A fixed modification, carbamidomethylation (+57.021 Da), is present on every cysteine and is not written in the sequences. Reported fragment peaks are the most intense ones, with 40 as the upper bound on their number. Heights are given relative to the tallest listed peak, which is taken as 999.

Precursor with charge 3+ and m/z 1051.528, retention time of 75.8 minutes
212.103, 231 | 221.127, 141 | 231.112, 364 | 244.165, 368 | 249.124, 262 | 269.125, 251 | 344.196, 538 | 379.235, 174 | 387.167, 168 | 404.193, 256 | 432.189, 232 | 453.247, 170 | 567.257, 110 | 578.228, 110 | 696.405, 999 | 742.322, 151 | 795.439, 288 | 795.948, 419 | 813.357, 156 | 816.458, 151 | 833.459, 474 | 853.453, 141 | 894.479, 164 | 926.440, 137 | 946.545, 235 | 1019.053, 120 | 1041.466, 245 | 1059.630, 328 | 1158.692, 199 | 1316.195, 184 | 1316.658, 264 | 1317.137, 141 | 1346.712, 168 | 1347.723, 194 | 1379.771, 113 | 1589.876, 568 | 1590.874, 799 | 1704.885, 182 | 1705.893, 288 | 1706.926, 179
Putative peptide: FTLCPNGYYFAIDPN[Deamidated]GYVLLHPNLQPK [toss-up]
Neutral mass: 3151.562 Da
What each peak is:
- 244.17: y2
- 696.41: y6
- 833.46: y7
- 946.55: y8
- 1059.63: y9
- 1158.69: y10
- 1590.87: y14
- 795.95: y14^2+
- 1705.89: y15
- 853.45: y15^2+
- 1019.05: y18^2+
- 249.12: b2
- 231.11: b2-H2O
- 344.20: b3-H2O
- 221.13: a2
- 212.10: int PN
- 269.13: int PNG
- 432.19: int PNGY
- 453.25: int PNLQ
- 742.32: int PNGYYF

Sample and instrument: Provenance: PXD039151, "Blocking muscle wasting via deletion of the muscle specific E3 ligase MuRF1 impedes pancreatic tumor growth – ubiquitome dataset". Organism of origin: Mus musculus. Sample conditions: material: tibialis anterior muscle (pooled); extract: diGly (K-ε-GG) ubiquitin remnant peptide enrichment. Enzymatic digestion was performed using trypsin. Instrument and fragmentation method: Orbitrap Fusion Lumos, HCD.